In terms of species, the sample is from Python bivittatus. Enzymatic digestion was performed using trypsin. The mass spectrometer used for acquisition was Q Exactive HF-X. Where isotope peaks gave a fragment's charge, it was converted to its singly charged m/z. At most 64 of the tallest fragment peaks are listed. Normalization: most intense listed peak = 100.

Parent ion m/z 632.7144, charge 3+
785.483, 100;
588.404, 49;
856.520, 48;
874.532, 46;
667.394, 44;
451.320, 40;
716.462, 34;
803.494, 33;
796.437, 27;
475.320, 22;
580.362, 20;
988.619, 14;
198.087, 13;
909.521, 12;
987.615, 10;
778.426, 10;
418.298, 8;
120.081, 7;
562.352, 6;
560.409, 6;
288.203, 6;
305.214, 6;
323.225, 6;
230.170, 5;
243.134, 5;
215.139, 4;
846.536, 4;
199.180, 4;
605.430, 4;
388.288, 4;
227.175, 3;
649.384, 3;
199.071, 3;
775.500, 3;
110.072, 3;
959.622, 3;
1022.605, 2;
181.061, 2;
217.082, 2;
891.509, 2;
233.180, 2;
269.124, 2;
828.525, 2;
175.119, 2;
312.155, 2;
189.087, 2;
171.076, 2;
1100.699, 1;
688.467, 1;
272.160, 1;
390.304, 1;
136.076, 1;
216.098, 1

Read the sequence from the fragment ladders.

Precursor m/z = 632.7144, charge = 3+, neutral mass = 1895.121 Da.

Take water plus a proton (19.018) as the start and read the y series from the C-terminus:
y1 451.320: +432.302 = K(+304.21)
y2 580.362: +129.042 = E
y3 667.394: +87.032 = S
y4 796.437: +129.043 = E
y5 909.521: +113.084 = L/I
y6 1022.605: +113.084 = L/I
Taking the last y ion from MH+ leaves 873.52 = a gap, not read here

b series from the N-terminal end, starting value H+ (1.007):
b1 418.298: +417.291 = L/I with the terminal +304.21
b2 475.320: +57.022 = G
b3 588.404: +113.084 = L/I
b4 716.462: +128.058 = Q
b5 803.494: +87.032 = S
b6 874.532: +71.038 = A
b7 987.615: +113.083 = L/I
b8 1100.699: +113.084 = L/I

matched_peptide = [+304.2071]-LGIQSALLESEK[+304.2071]; calculated_mass = 1895.122 Da. Telling L from I takes more than these masses.

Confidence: high, 99%
Ion assignments: 785.483 (b5-H2O), 588.404 (b3), 856.520 (b6-H2O), 874.532 (b6), 667.394 (y3), 451.320 (y1), 716.462 (b4), 803.494 (b5), 796.437 (y4), 475.320 (b2), 580.362 (y2), 198.087 (internal-QS-H2O), 909.521 (y5), 987.615 (b7), 778.426 (y4-H2O), 418.298 (b1), 562.352 (y2-H2O), 560.409 (a3), 305.214 (whole tag), 243.134 (internal-LE), 215.139 (internal-LE-CO), 846.536 (a6), 199.180 (internal-LL-CO), 227.175 (internal-LL), 649.384 (y3-H2O), 199.071 (internal-ES-H2O), 775.500 (a5), 959.622 (a7), 1022.605 (y6), 217.082 (internal-ES), 891.509 (y5-H2O), 189.087 (internal-ES-CO), 1100.699 (b8), 688.467 (a4), 272.160 (internal-SAL), 390.304 (a1), 216.098 (internal-QS)